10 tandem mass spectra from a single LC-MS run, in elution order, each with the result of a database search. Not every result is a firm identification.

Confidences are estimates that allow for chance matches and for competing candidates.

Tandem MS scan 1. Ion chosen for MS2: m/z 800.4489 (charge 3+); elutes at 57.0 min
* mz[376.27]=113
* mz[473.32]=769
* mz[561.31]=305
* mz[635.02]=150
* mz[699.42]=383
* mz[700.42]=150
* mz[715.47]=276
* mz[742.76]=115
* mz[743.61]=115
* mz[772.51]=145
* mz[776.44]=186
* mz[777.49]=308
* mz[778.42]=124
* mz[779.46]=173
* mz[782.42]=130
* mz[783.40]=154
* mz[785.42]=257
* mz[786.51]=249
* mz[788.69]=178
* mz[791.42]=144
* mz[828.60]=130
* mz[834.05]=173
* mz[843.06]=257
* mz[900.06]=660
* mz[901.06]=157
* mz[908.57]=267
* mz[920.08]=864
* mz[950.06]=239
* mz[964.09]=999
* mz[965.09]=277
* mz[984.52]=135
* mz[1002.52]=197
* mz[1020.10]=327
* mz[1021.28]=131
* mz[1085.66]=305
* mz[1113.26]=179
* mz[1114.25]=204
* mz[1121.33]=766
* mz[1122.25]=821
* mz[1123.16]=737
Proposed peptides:
* [TMT6plex]-MAEMRPPLIESSINQPK[TMT6plex] (confidence 0.99)
Ion assignments:
m/z 376.27: y1
m/z 473.32: y2
m/z 561.31: b3
m/z 635.02: b9^2
m/z 699.42: b10^2
m/z 715.47: y4
m/z 742.76: b11^2
m/z 776.44: y12^2
m/z 777.49: b12-H2O^2
m/z 828.60: y5
m/z 834.05: b13-H2O^2
m/z 843.06: b13^2
m/z 900.06: b14^2
m/z 920.08: y14^2
m/z 964.09: b15^2
m/z 984.52: y15^2 or y7-H2O
m/z 1002.52: y7
m/z 1020.10: y16^2

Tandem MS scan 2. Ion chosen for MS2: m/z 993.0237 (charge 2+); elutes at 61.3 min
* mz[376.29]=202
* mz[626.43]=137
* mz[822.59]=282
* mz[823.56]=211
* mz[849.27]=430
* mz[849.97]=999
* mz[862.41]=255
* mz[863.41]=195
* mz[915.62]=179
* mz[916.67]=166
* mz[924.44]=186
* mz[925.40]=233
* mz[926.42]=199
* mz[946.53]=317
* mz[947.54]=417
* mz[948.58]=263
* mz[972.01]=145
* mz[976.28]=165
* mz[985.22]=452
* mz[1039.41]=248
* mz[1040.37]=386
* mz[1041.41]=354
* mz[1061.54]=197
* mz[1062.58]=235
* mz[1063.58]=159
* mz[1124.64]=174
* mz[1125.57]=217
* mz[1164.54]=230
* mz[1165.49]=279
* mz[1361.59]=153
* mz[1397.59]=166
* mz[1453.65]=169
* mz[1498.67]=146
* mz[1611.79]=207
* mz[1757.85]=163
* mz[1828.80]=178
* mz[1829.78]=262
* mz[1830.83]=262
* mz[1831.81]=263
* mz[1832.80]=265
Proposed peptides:
* [Acetyl]-MDK[TMT6plex]YDDLGLEASK[TMT6plex] (confidence 0.90)
Ion assignments:
m/z 376.29: y1
m/z 849.27: y11^2
m/z 924.44: b5
m/z 946.53: y7
m/z 1039.41: b6
m/z 1061.54: y8

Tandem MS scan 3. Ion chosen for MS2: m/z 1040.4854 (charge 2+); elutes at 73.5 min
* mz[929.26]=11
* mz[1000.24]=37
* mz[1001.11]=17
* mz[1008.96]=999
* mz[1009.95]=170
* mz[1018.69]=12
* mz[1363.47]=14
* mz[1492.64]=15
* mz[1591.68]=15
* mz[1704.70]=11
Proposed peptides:
* [TMT6plex]-M[Oxidation]IVEC[Nethylmaleimide]VMNNATC[Nethylmaleimide]TR (confidence 0.40)
* [TMT6plex]-MIVEC[Nethylmaleimide]VM[Oxidation]NNATC[Nethylmaleimide]TR (confidence 0.20)
* other (confidence 0.40)
Ion assignments (first sequence): none

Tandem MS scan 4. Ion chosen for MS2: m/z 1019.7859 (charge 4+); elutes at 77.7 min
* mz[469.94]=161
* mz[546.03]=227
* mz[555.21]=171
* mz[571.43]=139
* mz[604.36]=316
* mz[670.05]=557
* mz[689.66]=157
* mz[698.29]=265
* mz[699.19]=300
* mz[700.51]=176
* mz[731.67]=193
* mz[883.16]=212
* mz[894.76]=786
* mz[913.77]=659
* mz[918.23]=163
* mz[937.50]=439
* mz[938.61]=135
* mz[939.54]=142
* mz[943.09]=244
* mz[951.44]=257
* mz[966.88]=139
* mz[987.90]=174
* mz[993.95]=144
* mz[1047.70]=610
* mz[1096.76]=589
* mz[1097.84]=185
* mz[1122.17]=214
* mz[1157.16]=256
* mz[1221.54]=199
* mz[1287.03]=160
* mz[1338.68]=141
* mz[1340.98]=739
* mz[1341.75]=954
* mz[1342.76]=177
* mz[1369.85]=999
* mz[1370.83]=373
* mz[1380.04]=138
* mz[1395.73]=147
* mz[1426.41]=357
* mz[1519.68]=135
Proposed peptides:
* [TMT6plex]-GHFPNGVTSVLGPAAEAK[TMT6plex]PSPVGEGPQVPSNMAFDR (confidence 0.90)
Ion assignments:
m/z 469.94: b7^2
m/z 571.43: b3
m/z 670.05: b11^2
m/z 698.29: b12^2
m/z 731.67: b18^3
m/z 894.76: y24^3 or y17^2
m/z 913.77: y25^3
m/z 918.23: b17^2
m/z 937.50: y8
m/z 939.54: b25^3
m/z 943.09: y18^2
m/z 951.44: y26^3
m/z 1047.70: b28^3
m/z 1096.76: b18^2
m/z 1157.16: y20^2
m/z 1221.54: y21^2
m/z 1287.03: b22^2
m/z 1338.68: b11
m/z 1340.98: y24^2
m/z 1369.85: y25^2
m/z 1380.04: b24^2
m/z 1395.73: b12
m/z 1426.41: y26^2
m/z 1519.68: y28^2

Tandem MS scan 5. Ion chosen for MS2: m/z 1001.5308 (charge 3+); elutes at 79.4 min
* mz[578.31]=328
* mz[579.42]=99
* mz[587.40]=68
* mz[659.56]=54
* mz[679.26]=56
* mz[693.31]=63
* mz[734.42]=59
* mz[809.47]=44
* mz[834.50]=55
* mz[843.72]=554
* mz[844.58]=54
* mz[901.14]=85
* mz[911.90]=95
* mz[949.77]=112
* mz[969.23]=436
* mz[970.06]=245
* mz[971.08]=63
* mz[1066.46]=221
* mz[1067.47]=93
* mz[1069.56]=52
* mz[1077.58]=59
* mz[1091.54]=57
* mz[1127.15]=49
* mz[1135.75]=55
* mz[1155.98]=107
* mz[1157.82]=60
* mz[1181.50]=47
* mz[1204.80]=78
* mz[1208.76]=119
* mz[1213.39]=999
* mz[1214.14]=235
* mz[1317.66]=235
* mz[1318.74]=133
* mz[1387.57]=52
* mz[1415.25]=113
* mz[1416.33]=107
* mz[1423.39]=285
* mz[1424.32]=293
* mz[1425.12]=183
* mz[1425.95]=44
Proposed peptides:
* [TMT6plex]-K[TMT6plex]FPNQEDFK[TMT6plex]DMIEDAGFQR (confidence 0.99)
Ion assignments:
m/z 578.31: y5
m/z 579.42: y5+i
m/z 587.40: b1
m/z 659.56: b7^2
m/z 693.31: y6
m/z 734.42: b2
m/z 834.50: y12-H2O^2
m/z 843.72: y12^2
m/z 901.14: y13^2
m/z 911.90: b9^2
m/z 969.23: b10^2
m/z 1066.46: y9
m/z 1067.47: y9+i
m/z 1077.58: y16-H2O^2
m/z 1091.54: b12^2
m/z 1155.98: b13^2
m/z 1181.50: y10
m/z 1208.76: y18^2
m/z 1213.39: b14^2
m/z 1317.66: b7
m/z 1318.74: b7+i

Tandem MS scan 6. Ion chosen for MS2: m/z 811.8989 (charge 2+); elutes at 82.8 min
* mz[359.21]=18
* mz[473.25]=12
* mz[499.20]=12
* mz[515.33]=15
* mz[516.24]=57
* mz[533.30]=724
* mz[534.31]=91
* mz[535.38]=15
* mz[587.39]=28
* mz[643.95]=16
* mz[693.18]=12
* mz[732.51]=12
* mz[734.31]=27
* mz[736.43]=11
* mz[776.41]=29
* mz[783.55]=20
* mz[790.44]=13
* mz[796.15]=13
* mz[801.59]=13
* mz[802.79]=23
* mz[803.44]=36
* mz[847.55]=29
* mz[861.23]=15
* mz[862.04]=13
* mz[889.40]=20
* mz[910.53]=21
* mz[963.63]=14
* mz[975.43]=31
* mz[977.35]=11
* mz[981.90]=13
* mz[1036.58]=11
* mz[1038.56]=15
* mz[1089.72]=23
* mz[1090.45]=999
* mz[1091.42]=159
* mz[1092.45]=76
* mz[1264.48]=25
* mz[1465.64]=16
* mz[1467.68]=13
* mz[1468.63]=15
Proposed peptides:
* [TMT6plex]-EC[Nethylmaleimide]FLQDPFNR (confidence 0.99)
Ion assignments:
m/z 359.21: b1
m/z 516.24: y4-NH3
m/z 533.30: y4
m/z 534.31: y4+i
m/z 587.39: b2
m/z 734.31: b3
m/z 776.41: y6
m/z 802.79: precursor-H2O^2
m/z 847.55: b4
m/z 889.40: y7
m/z 975.43: b5
m/z 1090.45: b6
m/z 1091.42: b6+i
m/z 1264.48: y9

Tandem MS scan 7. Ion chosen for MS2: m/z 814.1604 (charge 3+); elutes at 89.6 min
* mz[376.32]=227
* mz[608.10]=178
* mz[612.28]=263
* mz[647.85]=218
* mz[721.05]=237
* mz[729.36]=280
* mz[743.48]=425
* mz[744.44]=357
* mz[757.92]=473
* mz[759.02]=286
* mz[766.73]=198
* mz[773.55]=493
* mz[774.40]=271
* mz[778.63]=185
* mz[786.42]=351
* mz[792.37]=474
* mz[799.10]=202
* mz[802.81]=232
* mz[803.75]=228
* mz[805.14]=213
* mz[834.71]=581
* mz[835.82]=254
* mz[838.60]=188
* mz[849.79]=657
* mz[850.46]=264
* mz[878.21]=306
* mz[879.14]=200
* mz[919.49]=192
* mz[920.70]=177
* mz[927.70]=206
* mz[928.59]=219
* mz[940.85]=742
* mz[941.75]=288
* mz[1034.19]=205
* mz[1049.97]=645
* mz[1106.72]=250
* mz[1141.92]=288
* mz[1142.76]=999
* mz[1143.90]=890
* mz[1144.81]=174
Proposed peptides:
* [TMT6plex]-ISMPDLNLNLK[TMT6plex]GPNVK[TMT6plex] (confidence 0.90)
Ion assignments:
m/z 376.32: y1
m/z 721.05: y9^2
m/z 743.48: y5
m/z 773.55: b5
m/z 774.40: b5+i
m/z 834.71: y11^2
m/z 849.79: b11^2
m/z 878.21: b12^2
m/z 940.85: y13^2
m/z 1049.97: y15^2

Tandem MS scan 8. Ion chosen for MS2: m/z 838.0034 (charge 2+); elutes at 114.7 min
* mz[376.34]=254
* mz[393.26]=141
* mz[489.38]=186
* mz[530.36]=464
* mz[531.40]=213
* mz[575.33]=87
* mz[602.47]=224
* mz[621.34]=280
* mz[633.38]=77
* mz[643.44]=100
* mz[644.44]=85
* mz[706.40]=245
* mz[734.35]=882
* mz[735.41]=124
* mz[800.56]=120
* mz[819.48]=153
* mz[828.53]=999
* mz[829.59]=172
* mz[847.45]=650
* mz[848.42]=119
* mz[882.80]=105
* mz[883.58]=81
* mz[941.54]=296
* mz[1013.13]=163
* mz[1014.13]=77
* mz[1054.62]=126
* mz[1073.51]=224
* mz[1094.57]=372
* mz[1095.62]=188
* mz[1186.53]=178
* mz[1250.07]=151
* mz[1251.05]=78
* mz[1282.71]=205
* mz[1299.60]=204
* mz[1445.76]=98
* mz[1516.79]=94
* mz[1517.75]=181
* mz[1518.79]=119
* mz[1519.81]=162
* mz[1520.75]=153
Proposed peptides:
* [TMT6plex]-YC[Nethylmaleimide]LLPEILK[TMT6plex] (confidence 0.99)
Ion assignments:
m/z 376.34: y1
m/z 393.26: b1
m/z 489.38: y2
m/z 602.47: y3
m/z 621.34: b2
m/z 706.40: a3
m/z 734.35: b3
m/z 735.41: b3+i
m/z 819.48: a4
m/z 828.53: y5
m/z 829.59: y5+i
m/z 847.45: b4
m/z 848.42: b4+i
m/z 941.54: y6
m/z 1054.62: y7
m/z 1073.51: b6
m/z 1186.53: b7
m/z 1282.71: y8
m/z 1299.60: b8

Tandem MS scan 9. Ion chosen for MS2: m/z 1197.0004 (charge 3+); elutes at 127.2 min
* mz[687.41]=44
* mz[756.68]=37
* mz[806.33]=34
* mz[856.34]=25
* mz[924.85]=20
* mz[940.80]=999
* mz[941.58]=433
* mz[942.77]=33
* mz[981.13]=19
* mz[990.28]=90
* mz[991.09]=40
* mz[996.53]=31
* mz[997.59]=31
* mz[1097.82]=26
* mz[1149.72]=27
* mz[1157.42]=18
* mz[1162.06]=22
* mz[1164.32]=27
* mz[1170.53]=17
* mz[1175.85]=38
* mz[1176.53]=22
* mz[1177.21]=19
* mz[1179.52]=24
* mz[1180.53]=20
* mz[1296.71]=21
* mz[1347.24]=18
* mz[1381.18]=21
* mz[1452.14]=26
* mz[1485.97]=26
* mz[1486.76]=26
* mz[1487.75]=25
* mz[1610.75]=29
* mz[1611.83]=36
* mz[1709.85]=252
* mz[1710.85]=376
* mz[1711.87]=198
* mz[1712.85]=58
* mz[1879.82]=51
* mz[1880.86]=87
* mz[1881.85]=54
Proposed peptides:
* [TMT6plex]-MNIVPIVNTNDAVVPPAEPNSDLQGVISVK[TMT6plex] (confidence 0.60)
* other (confidence 0.40)
Ion assignments:
m/z 687.41: b4
m/z 940.80: y16^2
m/z 990.28: y17^2
m/z 996.53: b7
m/z 1485.97: y12
m/z 1610.75: b13
m/z 1611.83: b13+i
m/z 1709.85: b14
m/z 1879.82: y16

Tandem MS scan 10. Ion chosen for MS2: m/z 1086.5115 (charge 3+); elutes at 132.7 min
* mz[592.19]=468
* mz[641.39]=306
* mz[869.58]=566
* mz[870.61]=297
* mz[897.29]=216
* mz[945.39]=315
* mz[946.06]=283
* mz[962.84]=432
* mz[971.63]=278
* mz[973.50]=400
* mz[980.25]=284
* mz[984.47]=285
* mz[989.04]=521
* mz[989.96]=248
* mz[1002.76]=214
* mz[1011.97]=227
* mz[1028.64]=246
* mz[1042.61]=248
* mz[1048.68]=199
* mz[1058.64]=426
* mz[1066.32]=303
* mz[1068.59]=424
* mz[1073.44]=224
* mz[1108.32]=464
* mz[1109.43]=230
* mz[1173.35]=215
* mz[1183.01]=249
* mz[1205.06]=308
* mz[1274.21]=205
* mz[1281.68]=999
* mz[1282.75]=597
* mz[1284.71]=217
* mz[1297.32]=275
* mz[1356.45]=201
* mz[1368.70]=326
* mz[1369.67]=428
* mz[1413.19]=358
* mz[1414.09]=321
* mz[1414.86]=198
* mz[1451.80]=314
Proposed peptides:
* [TMT6plex]-ASEDPLLNLVSPLDC[Nethylmaleimide]EVDAQEGDNM[Oxidation]GR (confidence 0.60)
* other (confidence 0.40)
Ion assignments:
m/z 897.29: y15^2
m/z 945.39: y16^2
m/z 989.04: y17^2
m/z 1108.32: y10
m/z 1109.43: y10+i
m/z 1281.68: b10
m/z 1282.75: b10+i
m/z 1297.32: b21^2
m/z 1368.70: b11

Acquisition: The sample is from Mus musculus. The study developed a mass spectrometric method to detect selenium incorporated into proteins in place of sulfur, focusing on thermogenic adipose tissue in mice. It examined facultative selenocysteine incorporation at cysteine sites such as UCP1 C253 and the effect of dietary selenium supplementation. Proteolytic enzyme: trypsin. MS instrument: LTQ Orbitrap Velos | fragmentation: CID. Expect fragment mass errors of up to 0.5 m/z.